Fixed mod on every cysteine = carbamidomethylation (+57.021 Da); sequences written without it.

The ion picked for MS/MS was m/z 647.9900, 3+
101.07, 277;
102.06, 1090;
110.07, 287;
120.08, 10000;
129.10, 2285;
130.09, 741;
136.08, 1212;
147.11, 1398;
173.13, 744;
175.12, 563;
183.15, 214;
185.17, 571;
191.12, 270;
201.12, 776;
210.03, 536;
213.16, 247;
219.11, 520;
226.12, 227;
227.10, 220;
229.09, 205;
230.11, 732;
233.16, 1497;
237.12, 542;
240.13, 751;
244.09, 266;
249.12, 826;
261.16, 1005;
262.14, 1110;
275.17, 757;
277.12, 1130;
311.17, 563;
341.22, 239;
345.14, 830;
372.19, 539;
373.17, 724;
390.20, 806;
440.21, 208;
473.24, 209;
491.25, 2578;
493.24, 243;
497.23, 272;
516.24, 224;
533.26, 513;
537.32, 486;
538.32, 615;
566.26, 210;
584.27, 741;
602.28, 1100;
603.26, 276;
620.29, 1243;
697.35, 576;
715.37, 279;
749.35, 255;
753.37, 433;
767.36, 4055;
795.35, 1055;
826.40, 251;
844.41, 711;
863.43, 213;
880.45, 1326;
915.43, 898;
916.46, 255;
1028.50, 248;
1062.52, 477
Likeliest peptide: EKAAN[+0.9840]SLEAFIFETQDK [90%]
Mods: deamidation on N5
Chemical formula: C86H132N20O31
Calculated mass: 1940.9367 Da
Precursor mass error: +5.9 ppm
Intensity explained: 82%
Backbone bonds with an ion: 11 of 16
Protein: Hypoxia up-regulated protein 1 (HYOU1, Q9Y4L1)
Precursor neutral mass: 1940.948 Da
Residues whose order the peaks leave open: E1-S6
Annotation: 147.11 = y1 | 262.14 = y2 | 390.20 = y3 | 491.25 = y4 | 620.29 = y5 | 767.36 = y6 | 880.45 = y7 | 602.28 = b6 | 715.37 = b7 | 844.41 = b8 | 915.43 = b9 | 1062.52 = b10 | 129.10 = y1-H2O | 130.09 = y1-NH3 | 372.19 = y3-H2O | 373.17 = y3-NH3 | 473.24 = y4-H2O | 237.12 = y4-H2O++ | 603.26 = y5-NH3 | 749.35 = y6-H2O | 863.43 = y7-NH3 | 240.13 = b2-H2O | 311.17 = b3-H2O | 497.23 = b5-H2O | 249.12 = b5-H2O++ | 584.27 = b6-H2O | 697.35 = b7-H2O | 826.40 = b8-H2O | 102.06 = a1 | 173.13 = internal-SL-CO | 191.12 = internal-AF-CO | 201.12 = internal-SL | 219.11 = internal-AF | 230.11 = internal-TQ | 233.16 = internal-FI-CO | 244.09 = internal-QD | 261.16 = internal-FI | 277.12 = internal-FE | 345.14 = internal-TQD | 101.07 = imm Q | 120.08 = imm F

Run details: The biological source of the sample is Homo sapiens. Sample details: material: ejaculated spermatozoa. The proteins had been digested by trypsin. Fragmentation used: HCD.